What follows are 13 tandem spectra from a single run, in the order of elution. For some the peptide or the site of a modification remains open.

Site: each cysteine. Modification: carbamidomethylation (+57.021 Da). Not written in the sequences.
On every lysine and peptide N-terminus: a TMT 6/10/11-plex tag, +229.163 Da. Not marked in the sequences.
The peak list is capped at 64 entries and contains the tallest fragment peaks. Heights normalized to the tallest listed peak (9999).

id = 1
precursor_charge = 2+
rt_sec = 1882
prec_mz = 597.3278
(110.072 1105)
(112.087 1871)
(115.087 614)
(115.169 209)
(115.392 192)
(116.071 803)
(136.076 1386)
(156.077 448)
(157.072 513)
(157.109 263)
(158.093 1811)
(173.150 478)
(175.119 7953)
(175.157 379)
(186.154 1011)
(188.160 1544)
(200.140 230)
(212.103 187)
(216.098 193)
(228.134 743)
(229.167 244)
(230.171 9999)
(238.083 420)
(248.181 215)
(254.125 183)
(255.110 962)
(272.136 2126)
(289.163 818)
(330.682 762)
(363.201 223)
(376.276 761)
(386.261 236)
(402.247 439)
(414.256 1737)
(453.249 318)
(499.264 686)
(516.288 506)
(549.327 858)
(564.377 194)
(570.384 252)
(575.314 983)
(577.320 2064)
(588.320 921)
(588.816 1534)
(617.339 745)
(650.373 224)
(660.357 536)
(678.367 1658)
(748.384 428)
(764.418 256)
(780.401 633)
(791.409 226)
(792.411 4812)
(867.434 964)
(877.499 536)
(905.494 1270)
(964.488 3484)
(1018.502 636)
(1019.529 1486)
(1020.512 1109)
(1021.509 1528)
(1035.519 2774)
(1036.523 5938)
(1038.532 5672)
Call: PSYTNLNR
Reliability: likely
Alternative assignments: PSYTNINR, long shot
Leucine and isoleucine cannot be told apart here.
Neutral mass: 1192.641 Da
Fragment matches, taking the likeliest candidate: 175.12 y1; 289.16 y2; 402.25 y3; 516.29 y4; 617.34 y5; 780.40 y6; 867.43 y7; 414.26 b2; 577.32 b3; 678.37 b4; 792.41 b5; 905.49 b6; 1019.53 b7; 157.11 y1-H2O; 158.09 y1-NH3; 272.14 y2-NH3; 499.26 y4-NH3; 660.36 b4-H2O; 386.26 a2; 549.33 a3; 650.37 a4; 764.42 a5; 877.50 a6; 588.32 parent-H2O²⁺; 588.82 parent-NH3²⁺; 200.14 internal NL-CO; 216.10 internal TN; 228.13 internal NL; 112.09 imm R-NH3; 136.08 imm Y; 230.17 intact tag

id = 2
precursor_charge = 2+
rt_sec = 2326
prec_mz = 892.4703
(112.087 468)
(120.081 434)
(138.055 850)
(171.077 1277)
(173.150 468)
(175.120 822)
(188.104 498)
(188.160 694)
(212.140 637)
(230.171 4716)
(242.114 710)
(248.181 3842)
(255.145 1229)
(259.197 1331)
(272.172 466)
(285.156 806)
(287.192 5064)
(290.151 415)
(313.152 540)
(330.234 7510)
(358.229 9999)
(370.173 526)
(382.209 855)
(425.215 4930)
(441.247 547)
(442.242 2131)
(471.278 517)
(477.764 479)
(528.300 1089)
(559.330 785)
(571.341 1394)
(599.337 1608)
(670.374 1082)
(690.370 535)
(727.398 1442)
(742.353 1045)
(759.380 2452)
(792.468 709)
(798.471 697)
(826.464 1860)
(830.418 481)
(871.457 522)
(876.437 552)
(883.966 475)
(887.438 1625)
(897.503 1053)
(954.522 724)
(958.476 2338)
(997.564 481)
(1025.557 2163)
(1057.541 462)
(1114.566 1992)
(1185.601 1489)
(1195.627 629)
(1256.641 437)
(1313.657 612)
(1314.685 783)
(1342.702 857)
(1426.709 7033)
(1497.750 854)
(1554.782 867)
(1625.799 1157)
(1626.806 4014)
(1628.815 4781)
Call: GAP[+15.9949]GAAGVAGAP[+15.9949]GFP[+15.9949]GPR
Reliability: likely
Alternative assignments: nothing close
Neutral mass: 1782.926 Da
Fragment matches: 175.12 y1; 272.17 y2; 442.24 y4; 759.38 y7; 830.42 y8; 887.44 y9; 958.48 y10; 1057.54 y11; 1114.57 y12; 1185.60 y13; 1256.64 y14; 1313.66 y15; 1426.71 y16; 1497.75 y17; 287.19 b1; 358.23 b2; 471.28 b3; 528.30 b4; 599.34 b5; 670.37 b6; 727.40 b7; 826.46 b8; 897.50 b9; 954.52 b10; 1025.56 b11; 1195.63 b13; 1342.70 b14; 255.15 y2-NH3; 425.22 y4-NH3; 742.35 y7-NH3; 259.20 a1; 330.23 a2; 571.34 a5; 798.47 a8; 997.56 a11; 171.08 internal P[+15.9949]G; 242.11 internal AP[+15.9949]G; 285.16 internal GVAG; 313.15 internal AP[+15.9949]GA; 370.17 internal P[+15.9949]GAAG; 112.09 imm R-NH3; 120.08 imm F; 230.17 intact tag

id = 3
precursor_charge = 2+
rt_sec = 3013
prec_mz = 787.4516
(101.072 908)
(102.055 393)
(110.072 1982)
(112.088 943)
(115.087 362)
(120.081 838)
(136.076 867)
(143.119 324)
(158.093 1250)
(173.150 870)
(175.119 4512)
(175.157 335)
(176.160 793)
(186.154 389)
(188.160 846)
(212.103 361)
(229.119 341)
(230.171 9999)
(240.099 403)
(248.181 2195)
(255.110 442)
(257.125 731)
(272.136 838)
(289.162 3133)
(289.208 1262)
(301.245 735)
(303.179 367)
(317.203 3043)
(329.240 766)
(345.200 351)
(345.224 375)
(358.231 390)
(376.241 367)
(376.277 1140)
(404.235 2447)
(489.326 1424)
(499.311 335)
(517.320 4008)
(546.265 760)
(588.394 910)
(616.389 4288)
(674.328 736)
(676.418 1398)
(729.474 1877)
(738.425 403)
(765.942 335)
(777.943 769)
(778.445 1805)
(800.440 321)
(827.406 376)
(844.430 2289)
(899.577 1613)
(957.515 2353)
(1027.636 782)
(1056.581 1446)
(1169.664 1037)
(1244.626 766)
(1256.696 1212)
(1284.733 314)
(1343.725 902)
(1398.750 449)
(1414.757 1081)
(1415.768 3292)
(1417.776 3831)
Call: SSLVLGIQQENR as its M+1 isotope
Reliability: near certain
Alternative assignments: nothing close
PTMs: only the fixed ones
Neutral mass: 1572.889 Da (M+1 peak)
Fragment matches: 175.12 y1; 289.16 y2; 546.27 y4; 674.33 y5; 844.43 y7; 957.52 y8; 1056.58 y9; 1169.66 y10; 1256.70 y11; 317.20 b1; 404.24 b2; 517.32 b3; 616.39 b4; 729.47 b5; 899.58 b7; 1027.64 b8; 1284.73 b10; 158.09 y1-NH3; 272.14 y2-NH3; 827.41 y7-NH3; 499.31 b3-H2O; 289.21 a1; 376.24 a2; 489.33 a3; 588.39 a4; 777.94 parent-H2O²⁺; 257.13 internal QQ; 101.07 imm Q; 102.06 imm E; 112.09 imm R-NH3; 230.17 intact tag; 778.45 parent-H2O²⁺ M+1

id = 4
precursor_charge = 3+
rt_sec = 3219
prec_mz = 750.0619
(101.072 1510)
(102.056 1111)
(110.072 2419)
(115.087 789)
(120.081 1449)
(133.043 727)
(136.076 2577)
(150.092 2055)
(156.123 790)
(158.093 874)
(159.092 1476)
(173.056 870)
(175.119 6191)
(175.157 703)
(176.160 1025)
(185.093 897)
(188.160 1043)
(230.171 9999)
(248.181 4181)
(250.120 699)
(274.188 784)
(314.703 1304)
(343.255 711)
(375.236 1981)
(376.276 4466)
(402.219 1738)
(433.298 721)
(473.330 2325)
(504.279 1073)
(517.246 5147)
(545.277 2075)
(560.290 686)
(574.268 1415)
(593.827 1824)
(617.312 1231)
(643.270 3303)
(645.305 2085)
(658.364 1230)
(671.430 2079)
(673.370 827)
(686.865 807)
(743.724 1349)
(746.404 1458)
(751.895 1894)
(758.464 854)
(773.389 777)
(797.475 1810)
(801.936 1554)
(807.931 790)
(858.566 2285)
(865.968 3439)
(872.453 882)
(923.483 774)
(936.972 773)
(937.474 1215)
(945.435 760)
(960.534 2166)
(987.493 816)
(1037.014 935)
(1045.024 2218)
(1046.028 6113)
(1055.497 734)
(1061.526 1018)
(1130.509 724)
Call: GDDGAPSKWEIEETVR as its M+1 isotope
Reliability: near certain
Alternative assignments: nothing close
PTMs: only the fixed ones
Neutral mass: 2247.164 Da (M+1 peak)
Fragment matches: 175.12 y1; 274.19 y2; 375.24 y3; 504.28 y4; 746.40 y6; 1061.53 y8; 801.94 y11²⁺; 865.97 y13²⁺; 923.48 y14²⁺; 402.22 b2; 517.25 b3; 574.27 b4; 645.31 b5; 593.83 b8²⁺; 686.87 b9²⁺; 807.93 b11²⁺; 872.45 b12²⁺; 936.97 b13²⁺; 987.49 b14²⁺; 158.09 y1-NH3; 617.31 a5; 743.72 parent-H2O³⁺; 102.06 imm E; 159.09 imm W; 230.17 intact tag; 937.47 b13²⁺ M+1

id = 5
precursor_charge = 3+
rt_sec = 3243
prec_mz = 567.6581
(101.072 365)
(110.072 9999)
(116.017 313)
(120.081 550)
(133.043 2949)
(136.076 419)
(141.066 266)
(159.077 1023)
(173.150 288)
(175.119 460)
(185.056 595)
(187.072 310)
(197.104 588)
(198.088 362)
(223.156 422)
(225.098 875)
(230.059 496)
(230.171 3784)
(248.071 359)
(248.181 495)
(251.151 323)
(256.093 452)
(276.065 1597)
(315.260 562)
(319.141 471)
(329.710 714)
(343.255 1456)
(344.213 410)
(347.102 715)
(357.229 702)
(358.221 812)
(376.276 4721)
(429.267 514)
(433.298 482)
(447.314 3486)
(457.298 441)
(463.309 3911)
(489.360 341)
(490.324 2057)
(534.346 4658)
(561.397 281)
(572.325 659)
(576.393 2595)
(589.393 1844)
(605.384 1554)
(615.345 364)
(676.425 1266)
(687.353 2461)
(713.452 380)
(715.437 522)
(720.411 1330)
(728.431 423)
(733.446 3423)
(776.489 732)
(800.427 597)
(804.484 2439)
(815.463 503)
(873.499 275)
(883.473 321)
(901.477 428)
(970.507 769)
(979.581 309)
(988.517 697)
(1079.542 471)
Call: NIDDLTSHLSK
Reliability: likely
Alternative assignments: nothing close
Neutral mass: 1699.952 Da
Fragment matches: 376.28 y1; 463.31 y2; 576.39 y3; 713.45 y4; 357.23 y4²⁺; 344.21 b1; 457.30 b2; 572.33 b3; 687.35 b4; 901.48 b6; 988.52 b7; 223.16 y2-H2O²⁺; 883.47 b6-H2O; 970.51 b7-H2O; 110.07 imm H; 230.17 intact tag

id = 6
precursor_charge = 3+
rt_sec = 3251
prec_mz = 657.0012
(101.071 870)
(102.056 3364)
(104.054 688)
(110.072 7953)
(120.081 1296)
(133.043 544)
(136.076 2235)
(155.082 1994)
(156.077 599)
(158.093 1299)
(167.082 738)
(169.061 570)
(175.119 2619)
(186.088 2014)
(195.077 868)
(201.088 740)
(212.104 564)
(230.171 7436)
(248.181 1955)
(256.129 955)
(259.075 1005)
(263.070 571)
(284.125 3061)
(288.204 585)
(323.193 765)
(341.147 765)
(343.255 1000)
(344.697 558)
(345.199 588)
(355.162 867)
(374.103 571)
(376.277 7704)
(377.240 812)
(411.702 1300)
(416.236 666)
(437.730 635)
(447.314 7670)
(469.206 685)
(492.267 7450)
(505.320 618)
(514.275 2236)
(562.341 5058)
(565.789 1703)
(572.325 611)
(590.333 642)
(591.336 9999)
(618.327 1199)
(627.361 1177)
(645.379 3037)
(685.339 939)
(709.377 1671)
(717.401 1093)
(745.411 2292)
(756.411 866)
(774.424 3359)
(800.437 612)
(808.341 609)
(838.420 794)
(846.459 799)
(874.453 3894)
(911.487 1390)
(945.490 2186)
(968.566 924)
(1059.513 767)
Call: FDVPGEANAEM[+15.9949]DAK as its M+1 isotope
Reliability: near certain
Alternative assignments: nothing close
PTMs: oxidation on M11
Neutral mass: 1967.982 Da (M+1 peak)
Fragment matches: 376.28 y1; 447.31 y2; 562.34 y3; 709.38 y4; 838.42 y5; 377.24 b1; 492.27 b2; 591.34 b3; 745.41 b5; 874.45 b6; 945.49 b7; 645.38 y4-CH4SO; 774.42 y5-CH4SO; 846.46 a6; 155.08 internal PG; 158.09 internal AN-CO; 186.09 internal AN; 201.09 internal EA; 263.07 internal M[+15.9949]D; 284.13 internal PGE; 355.16 internal PGEA; 469.21 internal PGEAN; 102.06 imm E; 104.05 imm M; 120.08 imm F; 230.17 intact tag

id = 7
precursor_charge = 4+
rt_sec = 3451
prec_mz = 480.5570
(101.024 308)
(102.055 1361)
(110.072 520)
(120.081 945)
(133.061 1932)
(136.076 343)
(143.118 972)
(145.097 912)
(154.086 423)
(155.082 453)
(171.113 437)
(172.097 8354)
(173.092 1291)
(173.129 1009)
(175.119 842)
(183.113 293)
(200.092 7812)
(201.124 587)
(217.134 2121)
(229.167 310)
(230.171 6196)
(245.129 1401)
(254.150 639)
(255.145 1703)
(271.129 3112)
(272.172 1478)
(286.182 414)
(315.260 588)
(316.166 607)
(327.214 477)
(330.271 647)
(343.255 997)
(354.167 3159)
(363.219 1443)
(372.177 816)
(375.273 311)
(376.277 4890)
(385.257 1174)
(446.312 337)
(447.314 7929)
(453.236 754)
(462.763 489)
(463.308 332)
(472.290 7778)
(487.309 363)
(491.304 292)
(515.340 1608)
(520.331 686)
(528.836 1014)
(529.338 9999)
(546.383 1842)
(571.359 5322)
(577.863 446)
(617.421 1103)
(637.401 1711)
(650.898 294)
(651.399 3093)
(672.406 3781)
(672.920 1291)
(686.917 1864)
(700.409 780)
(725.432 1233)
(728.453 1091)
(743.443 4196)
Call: IEVEKPFAVAK as its M+1 isotope
Reliability: near certain
Alternative assignments: nothing close
PTMs: only the fixed ones
Neutral mass: 1918.199 Da (M+1 peak)
Fragment matches: 376.28 y1; 447.31 y2; 546.38 y3; 617.42 y4; 343.26 b1; 700.41 b4; 529.34 b5²⁺; 577.86 b6²⁺; 651.40 b7²⁺; 686.92 b8²⁺; 520.33 b5-H2O²⁺; 315.26 a1; 316.17 internal PFA; 102.06 imm E; 120.08 imm F; 230.17 intact tag

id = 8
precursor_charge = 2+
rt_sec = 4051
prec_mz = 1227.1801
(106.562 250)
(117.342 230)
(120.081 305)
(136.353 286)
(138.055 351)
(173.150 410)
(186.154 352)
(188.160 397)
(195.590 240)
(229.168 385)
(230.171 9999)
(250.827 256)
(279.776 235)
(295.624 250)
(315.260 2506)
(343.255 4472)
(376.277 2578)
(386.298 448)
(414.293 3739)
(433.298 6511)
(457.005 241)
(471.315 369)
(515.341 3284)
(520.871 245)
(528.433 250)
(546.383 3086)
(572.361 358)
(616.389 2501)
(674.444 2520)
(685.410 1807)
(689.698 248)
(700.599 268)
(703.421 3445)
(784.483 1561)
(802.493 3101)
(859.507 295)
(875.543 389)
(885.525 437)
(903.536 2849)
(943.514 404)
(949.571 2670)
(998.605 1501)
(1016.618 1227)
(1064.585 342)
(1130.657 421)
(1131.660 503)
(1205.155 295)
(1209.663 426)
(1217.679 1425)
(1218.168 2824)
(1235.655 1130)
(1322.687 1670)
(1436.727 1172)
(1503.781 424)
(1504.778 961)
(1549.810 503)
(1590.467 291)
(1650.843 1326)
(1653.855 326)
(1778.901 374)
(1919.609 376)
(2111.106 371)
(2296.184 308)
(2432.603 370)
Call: LATTSVTLNSGNDFQQLGK as its M+1 isotope
Reliability: near certain
Alternative assignments: nothing close
PTMs: only the fixed ones
Neutral mass: 2452.346 Da (M+1 peak)
Fragment matches: 376.28 y1; 433.30 y2; 546.38 y3; 674.44 y4; 949.57 y6; 1064.59 y7; 1235.66 y9; 1322.69 y10; 1436.73 y11; 1549.81 y12; 343.26 b1; 414.29 b2; 515.34 b3; 616.39 b4; 703.42 b5; 802.49 b6; 903.54 b7; 1016.62 b8; 1130.66 b9; 1217.68 b10; 1503.78 b13; 1650.84 b14; 1778.90 b15; 685.41 b5-H2O; 784.48 b6-H2O; 885.53 b7-H2O; 998.61 b8-H2O; 315.26 a1; 386.30 a2; 875.54 a7; 1218.17 parent-NH3²⁺; 120.08 imm F; 230.17 intact tag; 1131.66 b9 M+1; 1504.78 b13 M+1

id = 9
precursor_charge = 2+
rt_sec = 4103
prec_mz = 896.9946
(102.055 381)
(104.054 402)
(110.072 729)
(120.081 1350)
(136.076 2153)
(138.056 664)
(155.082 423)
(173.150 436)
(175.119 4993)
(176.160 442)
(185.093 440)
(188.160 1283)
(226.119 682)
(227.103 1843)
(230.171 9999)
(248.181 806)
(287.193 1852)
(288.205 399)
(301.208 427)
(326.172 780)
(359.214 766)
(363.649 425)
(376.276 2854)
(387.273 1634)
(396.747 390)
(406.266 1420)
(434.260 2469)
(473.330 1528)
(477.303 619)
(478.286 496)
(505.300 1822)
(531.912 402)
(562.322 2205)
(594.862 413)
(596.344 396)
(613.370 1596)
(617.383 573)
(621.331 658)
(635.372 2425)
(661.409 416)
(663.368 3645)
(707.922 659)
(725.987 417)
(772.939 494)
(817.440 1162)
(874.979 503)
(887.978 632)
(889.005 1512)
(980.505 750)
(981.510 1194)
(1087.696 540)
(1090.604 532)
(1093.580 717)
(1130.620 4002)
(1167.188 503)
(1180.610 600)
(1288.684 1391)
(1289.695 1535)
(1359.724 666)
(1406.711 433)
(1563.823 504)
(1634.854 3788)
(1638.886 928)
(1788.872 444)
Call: GFAGTPGYLSPEVLR
Reliability: near certain
Alternative assignments: nothing close
PTMs: only the fixed ones
Neutral mass: 1791.975 Da
Cleavage: one end was not made by the enzyme
Fragment matches: 175.12 y1; 288.21 y2; 387.27 y3; 613.37 y5; 1130.62 y10; 1288.68 y12; 1359.72 y13; 287.19 b1; 434.26 b2; 505.30 b3; 562.32 b4; 663.37 b5; 817.44 b7; 980.51 b8; 1093.58 b9; 1180.61 b10; 1406.71 b12; 596.34 y5-NH3; 406.27 a2; 477.30 a3; 635.37 a5; 887.98 parent-H2O²⁺; 155.08 internal PG; 185.09 internal SP; 227.10 internal PE; 326.17 internal PEV; 102.06 imm E; 120.08 imm F; 136.08 imm Y; 230.17 intact tag; 1289.70 y12 M+1

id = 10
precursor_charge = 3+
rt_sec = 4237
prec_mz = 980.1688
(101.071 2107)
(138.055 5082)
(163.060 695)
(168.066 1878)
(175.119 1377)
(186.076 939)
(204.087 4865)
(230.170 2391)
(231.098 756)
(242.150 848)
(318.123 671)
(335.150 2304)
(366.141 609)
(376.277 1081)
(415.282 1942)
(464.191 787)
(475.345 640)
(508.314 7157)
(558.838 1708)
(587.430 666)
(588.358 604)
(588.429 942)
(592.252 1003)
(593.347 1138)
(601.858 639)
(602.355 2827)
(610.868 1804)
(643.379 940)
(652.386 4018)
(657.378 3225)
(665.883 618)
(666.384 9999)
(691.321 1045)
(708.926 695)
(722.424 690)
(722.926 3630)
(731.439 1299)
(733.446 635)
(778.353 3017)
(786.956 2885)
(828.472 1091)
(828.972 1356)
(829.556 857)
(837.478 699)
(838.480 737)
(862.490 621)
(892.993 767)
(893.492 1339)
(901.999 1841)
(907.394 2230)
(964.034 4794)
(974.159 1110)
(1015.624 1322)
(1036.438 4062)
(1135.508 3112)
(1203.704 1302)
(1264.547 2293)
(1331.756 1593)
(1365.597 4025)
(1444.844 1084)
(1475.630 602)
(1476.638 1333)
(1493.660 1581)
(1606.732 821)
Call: KLEADTSQLQTEVEESVQECR as its M+1 isotope
Reliability: near certain
Alternative assignments: nothing close
PTMs: only the fixed ones
Neutral mass: 2937.485 Da (M+1 peak)
Fragment matches: 175.12 y1; 335.15 y2; 464.19 y3; 592.25 y4; 691.32 y5; 778.35 y6; 907.39 y7; 1036.44 y8; 1135.51 y9; 1264.55 y10; 1365.60 y11; 1493.66 y12; 1606.73 y13; 587.43 b1; 829.56 b3; 415.28 b3²⁺; 1015.62 b5; 508.31 b5²⁺; 558.84 b6²⁺; 1203.70 b7; 602.36 b7²⁺; 1331.76 b8; 666.38 b8²⁺; 1444.84 b9; 722.93 b9²⁺; 786.96 b10²⁺; 837.48 b11²⁺; 902.00 b12²⁺; 318.12 y2-NH3; 1476.64 y12-NH3; 593.35 b7-H2O²⁺; 657.38 b8-H2O²⁺; 828.47 b11-H2O²⁺; 828.97 b11-NH3²⁺; 892.99 b12-H2O²⁺; 893.49 b12-NH3²⁺; 974.16 parent-NH3³⁺; 231.10 internal TE; 242.15 internal QL; 101.07 imm Q; 230.17 intact tag; 588.43 b1 M+1

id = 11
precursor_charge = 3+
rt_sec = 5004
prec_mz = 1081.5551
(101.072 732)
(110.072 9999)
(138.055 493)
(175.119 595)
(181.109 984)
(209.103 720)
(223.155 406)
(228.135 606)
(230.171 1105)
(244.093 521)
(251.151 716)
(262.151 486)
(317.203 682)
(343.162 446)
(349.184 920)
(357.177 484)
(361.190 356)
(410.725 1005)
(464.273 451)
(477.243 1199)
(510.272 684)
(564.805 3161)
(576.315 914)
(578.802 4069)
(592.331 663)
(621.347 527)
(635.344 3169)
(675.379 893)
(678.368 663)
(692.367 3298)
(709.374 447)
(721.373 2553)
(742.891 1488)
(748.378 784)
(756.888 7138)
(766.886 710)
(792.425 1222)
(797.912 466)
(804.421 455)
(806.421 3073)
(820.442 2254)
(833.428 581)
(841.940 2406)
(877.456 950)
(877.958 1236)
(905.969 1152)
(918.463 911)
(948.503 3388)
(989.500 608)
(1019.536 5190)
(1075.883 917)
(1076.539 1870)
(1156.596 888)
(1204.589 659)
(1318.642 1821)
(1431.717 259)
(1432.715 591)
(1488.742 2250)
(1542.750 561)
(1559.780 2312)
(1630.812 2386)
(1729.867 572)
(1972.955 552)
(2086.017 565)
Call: SFQEVQAHLNEVAAGLNQSANEVVQSSR as its M+1 isotope
Reliability: near certain
Alternative assignments: nothing close
PTMs: only the fixed ones
Neutral mass: 3241.643 Da (M+1 peak)
Fragment matches: 175.12 y1; 262.15 y2; 349.18 y3; 477.24 y4; 576.32 y5; 675.38 y6; 804.42 y7; 918.46 y8; 989.50 y9; 1076.54 y10; 1204.59 y11; 1318.64 y12; 1431.72 y13; 1488.74 y14; 1559.78 y15; 1630.81 y16; 1972.96 y19; 317.20 b1; 464.27 b2; 592.33 b3; 721.37 b4; 820.44 b5; 948.50 b6; 1019.54 b7; 1156.60 b8; 578.80 b8²⁺; 635.34 b9²⁺; 692.37 b10²⁺; 756.89 b11²⁺; 806.42 b12²⁺; 841.94 b13²⁺; 877.46 b14²⁺; 905.97 b15²⁺; 1542.75 y15-NH3; 748.38 b11-NH3²⁺; 797.91 b12-NH3²⁺; 833.43 b13-NH3²⁺; 181.11 internal AH-CO; 209.10 internal AH; 223.16 internal HL-CO; 228.14 internal VQ; 244.09 internal NE; 251.15 internal HL; 343.16 internal NEV; 357.18 internal QEV; 101.07 imm Q; 110.07 imm H; 230.17 intact tag; 877.96 b14²⁺ M+1; 1432.72 y13 M+1

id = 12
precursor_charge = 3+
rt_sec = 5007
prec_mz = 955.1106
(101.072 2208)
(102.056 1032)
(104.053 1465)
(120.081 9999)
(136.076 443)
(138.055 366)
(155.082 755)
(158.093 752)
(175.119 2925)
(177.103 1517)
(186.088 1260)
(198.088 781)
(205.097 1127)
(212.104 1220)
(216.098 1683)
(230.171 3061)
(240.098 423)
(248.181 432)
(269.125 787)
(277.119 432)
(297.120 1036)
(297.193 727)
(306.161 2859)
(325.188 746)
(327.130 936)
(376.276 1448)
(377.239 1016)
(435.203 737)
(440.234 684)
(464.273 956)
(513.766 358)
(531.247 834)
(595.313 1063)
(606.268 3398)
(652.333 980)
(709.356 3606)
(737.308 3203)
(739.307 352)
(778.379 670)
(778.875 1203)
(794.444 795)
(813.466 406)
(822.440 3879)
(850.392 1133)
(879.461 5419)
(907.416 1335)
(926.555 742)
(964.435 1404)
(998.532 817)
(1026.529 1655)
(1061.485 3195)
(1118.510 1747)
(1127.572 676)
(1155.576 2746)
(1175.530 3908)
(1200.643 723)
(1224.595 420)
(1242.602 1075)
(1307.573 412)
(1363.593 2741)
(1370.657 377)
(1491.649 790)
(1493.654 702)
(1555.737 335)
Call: FSMGGLGFESQQGMGGPGGLMGNEMR as its M+2 isotope
Reliability: near certain
Alternative assignments: nothing close
PTMs: only the fixed ones
Neutral mass: 2862.310 Da (M+2 peak)
Fragment matches: 175.12 y1; 306.16 y2; 435.20 y3; 606.27 y5; 737.31 y6; 850.39 y7; 907.42 y8; 964.44 y9; 1061.49 y10; 531.25 y10²⁺; 1118.51 y11; 1175.53 y12; 1363.59 y14; 1491.65 y15; 377.24 b1; 464.27 b2; 595.31 b3; 652.33 b4; 709.36 b5; 822.44 b6; 879.46 b7; 1026.53 b8; 1155.58 b9; 1242.60 b10; 1370.66 b11; 1555.74 b13; 158.09 y1-NH3; 1224.60 b10-H2O; 794.44 a6; 998.53 a8; 1127.57 a9; 155.08 internal GP; 177.10 internal GF-CO; 186.09 internal QG; 198.09 internal SQ-H2O; 205.10 internal GF; 212.10 internal GGP; 216.10 internal SQ; 269.13 internal GGPG; 277.12 internal FE; 325.19 internal PGGL; 101.07 imm Q; 102.06 imm E; 104.05 imm M; 120.08 imm F; 230.17 intact tag

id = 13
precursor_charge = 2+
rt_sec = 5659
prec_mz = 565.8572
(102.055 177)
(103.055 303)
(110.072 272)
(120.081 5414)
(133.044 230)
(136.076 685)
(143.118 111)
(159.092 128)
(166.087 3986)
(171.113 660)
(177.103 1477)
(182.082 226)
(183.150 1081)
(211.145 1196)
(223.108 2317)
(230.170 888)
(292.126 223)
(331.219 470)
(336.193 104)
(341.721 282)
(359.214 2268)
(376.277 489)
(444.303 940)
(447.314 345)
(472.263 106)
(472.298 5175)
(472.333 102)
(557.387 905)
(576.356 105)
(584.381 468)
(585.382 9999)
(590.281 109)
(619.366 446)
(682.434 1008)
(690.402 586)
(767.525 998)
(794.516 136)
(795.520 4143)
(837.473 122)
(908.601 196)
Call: ELIPLIGF
Reliability: near certain
Alternative assignments: nothing close
PTMs: only the fixed ones
Neutral mass: 1129.700 Da
Cleavage: one end was not made by the enzyme
Fragment matches: 166.09 y1; 223.11 y2; 336.19 y3; 359.21 b1; 472.30 b2; 585.38 b3; 682.43 b4; 795.52 b5; 908.60 b6; 331.22 a1; 444.30 a2; 557.39 a3; 767.53 a5; 143.12 internal IG-CO; 171.11 internal IG; 183.15 internal IP-CO; 211.15 internal IP; 102.06 imm E; 120.08 imm F; 230.17 intact tag

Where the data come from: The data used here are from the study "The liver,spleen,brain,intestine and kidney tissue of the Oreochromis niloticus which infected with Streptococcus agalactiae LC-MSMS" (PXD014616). The origin of the sample is Oreochromis niloticus niloticus. Tissue lysis in urea/SDS, reduction, alkylation, trypsin digestion, TMT labelling, pooling, high-pH reversed-phase fractionation, then nanoLC C18 with Q Exactive MS/MS (m/z 350-1300). Sample conditions: fraction: 5. Enzyme used for proteolysis: trypsin. MS2 spectra: HCD, acquired on Q Exactive.